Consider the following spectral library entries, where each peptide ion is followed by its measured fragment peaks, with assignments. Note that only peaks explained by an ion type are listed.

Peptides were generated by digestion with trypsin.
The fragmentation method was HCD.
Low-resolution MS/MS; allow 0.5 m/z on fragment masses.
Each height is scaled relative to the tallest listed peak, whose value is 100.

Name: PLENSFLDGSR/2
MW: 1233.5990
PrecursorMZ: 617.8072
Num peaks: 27
175.2 5 y_1+
183.2 100 a_2+
211.2 58 b_2+
262.2 6 y_2+
312.2 3 a_3+
319.2 46 y_3+
340.2 28 b_3+
434.2 17 y_4+
454.2 10 b_4+
523.2 3 b_5-H2O+
541.3 5 b_5+
547.3 21 y_5+
548.2 3 y_5+ M+1
569.3 4 y_10++
608.7 11 precursor-H2O++
694.3 26 y_6+
695.4 7 y_6+ M+1
781.3 31 y_7+
782.3 9 y_7+ M+1
878.3 4 y_8-NH3+
895.3 54 y_8+
896.3 20 y_8+ M+1
916.4 6 b_8+
917.4 3 b_8+ M+1
1024.4 14 y_9+
1025.4 6 y_9+ M+1
1137.5 5 y_10+
Posterior probability: 0.99

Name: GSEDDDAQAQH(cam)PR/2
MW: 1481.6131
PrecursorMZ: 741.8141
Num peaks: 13
272.1 16 y_2+
432.7 13 y_7++
466.2 15 y_3+
490.2 19 y_8++
547.7 22 y_9++
594.2 23 y_4+
601.1 11 b_6-H2O+
605.4 18 y_10++
665.3 40 y_5+
666.3 16 y_5+ M+1
733.0 100 precursor-H2O++
793.3 28 y_6+
864.3 22 y_7+
Posterior probability: 0.90

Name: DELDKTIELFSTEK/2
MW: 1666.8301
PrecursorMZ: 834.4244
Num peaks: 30
120.1 15 imm(F)
129.2 54 y_1-H2O+
147.2 26 y_1+
217.1 32 a_2+
245.1 100 b_2+
258.2 17 y_2-H2O+
276.2 17 y_2+
358.1 20 b_3+
377.2 25 y_3+
464.2 44 y_4+
465.2 11 y_4+ M+1
473.2 24 b_4+
598.5 32 y_10++
611.3 32 y_5+
612.3 11 y_5+ M+1
655.8 15 y_11++
684.3 10 b_6-H2O+
702.3 22 b_6+
703.3 13 b_6+ M+1
712.6 44 y_12++
724.4 27 y_6+
725.3 14 y_6+ M+1
777.1 31 y_13++
797.3 10 b_7-H2O+
825.7 53 precursor-H2O++
853.4 41 y_7+
854.4 22 y_7+ M+1
944.4 11 b_8+
966.4 23 y_8+
967.4 13 y_8+ M+1
Posterior probability: 0.99